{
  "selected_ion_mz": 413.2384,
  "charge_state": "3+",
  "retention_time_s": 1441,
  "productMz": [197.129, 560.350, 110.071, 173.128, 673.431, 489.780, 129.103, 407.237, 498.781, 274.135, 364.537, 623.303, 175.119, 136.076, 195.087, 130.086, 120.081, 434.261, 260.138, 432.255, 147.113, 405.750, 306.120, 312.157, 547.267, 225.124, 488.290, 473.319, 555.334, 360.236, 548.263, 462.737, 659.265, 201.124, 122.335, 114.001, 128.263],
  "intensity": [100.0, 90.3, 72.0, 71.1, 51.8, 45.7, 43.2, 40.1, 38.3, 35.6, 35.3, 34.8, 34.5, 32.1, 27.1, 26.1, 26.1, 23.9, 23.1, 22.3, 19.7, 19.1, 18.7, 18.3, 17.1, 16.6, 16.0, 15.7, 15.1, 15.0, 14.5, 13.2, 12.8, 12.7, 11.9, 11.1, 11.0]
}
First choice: QLEGHLSLGRK
Conf.: 99%
Other possibilities: none found
Modified residues: none | Elemental formula: C53H92N18O16 | Precursor mass error: -0.4 ppm | Cleavages seen: 8 of 10 | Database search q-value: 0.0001 | Order not fixed by the main ion series: Q1-L2, G9-R10
Assigned peaks: y(1)+ (147.113), y(3)+ (360.236), y(4)+ (473.319), y(5)+ (560.350), y(6)+ (673.431), y(7)++ (405.750), y(8)++ (434.261), y(9)++ (498.781), y(1)-H2O+ (129.103), y(1)-NH3+ (130.086), y(9)-H2O++ (489.780), b(2)-NH3+ (225.124), b(5)-H2O+ (547.267), b(5)-H2O++ (274.135), precursor-H2O+++ (407.237), internal-LS-CO (173.128), internal-GH (195.087), internal-LS (201.124), imm. H (110.071)

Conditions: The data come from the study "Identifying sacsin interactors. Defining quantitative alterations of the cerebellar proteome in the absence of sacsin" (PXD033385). Species in the dataset: Homo sapiens and Mus musculus. Sample details: strain: C57BL/6; material: cerebellum; genotype: Sacs knockout; extract: whole tissue lysate (8 M urea); method: Orbitrap Exploris 480. Peptides were generated by digestion with trypsin. Fragmentation technique: HCD.